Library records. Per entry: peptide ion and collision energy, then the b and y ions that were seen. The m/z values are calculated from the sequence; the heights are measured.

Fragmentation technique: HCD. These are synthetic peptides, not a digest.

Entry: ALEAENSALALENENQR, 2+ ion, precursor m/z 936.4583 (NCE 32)
175.119 9 y1
185.128 30 b2
303.178 6 y2
314.171 24 b3
385.208 12 b4
417.220 13 y3
514.251 6 b5
546.263 7 y4
628.294 2 b6
660.306 35 y5
715.326 4 b7
786.363 4 b8
789.349 45 y6
899.447 3 b9
902.433 61 y7
970.484 1 b10
973.470 100 y8
1086.554 67 y9
1157.591 44 y10
1244.623 35 y11
1358.666 41 y12
1487.708 21 y13
1558.746 13 y14
1687.788 4 y15

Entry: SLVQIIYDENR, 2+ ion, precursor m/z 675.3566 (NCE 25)
175.119 1 y1
201.123 40 b2
289.162 5 y2
300.192 26 b3
405.193 2 y6²⁺
418.204 6 y3
428.250 28 b4
525.764 15 y8²⁺
533.231 21 y4
541.334 32 b5
575.299 22 y9²⁺
654.419 12 b6
696.295 66 y5
809.379 100 y6
817.482 3 b7
922.463 68 y7
1050.521 47 y8
1149.590 14 y9

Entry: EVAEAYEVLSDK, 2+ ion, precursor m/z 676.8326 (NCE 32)
147.113 14 y1
229.118 75 b2
262.140 22 y2
300.155 24 b3
349.172 86 y3
427.219 3 y7²⁺
429.198 10 b4
462.256 86 y4
500.235 5 b5
561.324 57 y5
663.298 14 b6
690.367 53 y6
792.341 2 b7
853.430 83 y7
924.467 100 y8
1053.510 41 y9
1124.547 85 y10
1223.615 1 y11

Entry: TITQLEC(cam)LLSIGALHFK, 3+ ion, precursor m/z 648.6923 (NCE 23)
215.139 24 b2
294.181 2 y2
316.187 3 b3
393.237 1 y7²⁺
431.240 2 y3
436.753 2 y8²⁺
444.245 1 b4
557.329 2 b5
615.361 3 y5
629.852 1 y11²⁺
672.383 9 y6
694.374 7 y12²⁺
750.916 13 y13²⁺
785.467 3 y7
814.945 10 y14²⁺
846.403 1 b7
865.469 100 y15²⁺
872.499 7 y8
959.487 2 b8
985.583 2 y9

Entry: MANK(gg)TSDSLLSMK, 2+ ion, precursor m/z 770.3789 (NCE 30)
147.113 17 y1
203.085 14 b2
278.153 14 y2
317.128 8 b3
365.185 43 y3
478.269 18 y4
559.266 17 b4
591.353 4 y5
612.319 22 y10²⁺
660.313 9 b5
669.340 30 y11²⁺
678.385 16 y6
704.859 13 y12²⁺
793.412 13 y7
880.444 55 y8
981.492 100 y9
1062.488 4 b9
1175.573 5 b10
1223.630 18 y10
1337.673 6 y11

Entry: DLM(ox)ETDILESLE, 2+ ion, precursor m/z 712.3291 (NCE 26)
148.060 81 y1
229.118 10 b2
261.145 75 y2
348.177 34 y3
376.154 16 b3
477.219 23 y4
505.196 13 b4
590.303 22 y5
606.244 27 b5
703.387 5 y6
721.271 43 b6
834.355 100 b7
919.462 5 y8
947.439 61 b8
1048.505 4 y9
1076.482 25 b9
1163.514 23 b10

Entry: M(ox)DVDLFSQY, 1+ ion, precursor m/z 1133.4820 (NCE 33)
263.070 44 b2
310.140 7 y2
362.138 58 b3
397.172 7 y3
477.165 100 b4
544.240 8 y4
590.249 29 b5
737.317 15 b6
824.349 3 b7

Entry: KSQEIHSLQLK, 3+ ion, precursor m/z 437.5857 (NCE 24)
147.113 13 y1
260.197 5 y2
362.193 14 b6²⁺
363.219 14 y6²⁺
388.255 3 y3
405.709 4 b7²⁺
419.761 21 y7²⁺
462.251 3 b8²⁺
473.235 10 b4
484.282 3 y8²⁺
501.340 5 y4
526.280 21 b9²⁺
548.311 8 y9²⁺
582.822 21 b10²⁺
586.320 12 b5
588.372 37 y5
591.828 100 y10²⁺
725.430 13 y6
838.515 4 y7
967.557 3 y8

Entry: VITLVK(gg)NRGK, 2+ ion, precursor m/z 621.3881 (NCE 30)
147.113 5 y1
204.134 3 y2
213.160 36 b2
314.207 32 b3
360.235 3 y3
408.246 10 y6²⁺
427.292 10 b4
464.788 22 y7²⁺
474.278 16 y4
515.312 100 y8²⁺
526.360 3 b5
571.854 24 y9²⁺
716.416 52 y5
768.498 3 b6
815.485 53 y6
928.569 28 y7
1029.616 93 y8
1142.700 2 y9

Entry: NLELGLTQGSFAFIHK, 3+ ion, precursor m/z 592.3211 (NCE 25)
147.113 7 y1
228.134 66 b2
284.172 12 y2
357.177 33 b3
381.719 2 y6²⁺
397.256 6 y3
425.235 4 y7²⁺
453.745 3 y8²⁺
470.261 7 b4
517.775 5 y9²⁺
527.282 3 b5
544.324 8 y4
568.298 24 y10²⁺
615.361 7 y5
624.840 10 y11²⁺
640.366 3 b6
653.351 63 y12²⁺
709.893 74 y13²⁺
762.430 8 y6
774.414 100 y14²⁺
830.956 4 y15²⁺
849.462 7 y7
906.483 26 y8
1034.542 11 y9
1135.589 13 y10
1305.695 2 y12

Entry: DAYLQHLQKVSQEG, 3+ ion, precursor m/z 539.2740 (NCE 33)
187.071 100 b2
205.082 7 y2
333.140 6 y3
350.135 15 b3
420.173 9 y4
463.219 1 b4
513.272 30 y9²⁺
519.241 2 y5
577.302 6 y10²⁺
633.844 24 y11²⁺
647.336 9 y6
706.370 5 b12²⁺
715.375 29 y12²⁺
750.894 2 y13²⁺
775.394 8 y7
888.479 9 y8
1025.537 9 y9

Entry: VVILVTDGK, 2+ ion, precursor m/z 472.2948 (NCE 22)
199.144 52 b2
204.134 3 y2
312.228 15 b3
319.161 2 y3
373.226 20 y7²⁺
420.209 8 y4
422.761 2 y8²⁺
425.312 6 b4
519.277 25 y5
524.381 2 b5
632.361 34 y6
745.445 100 y7
844.514 7 y8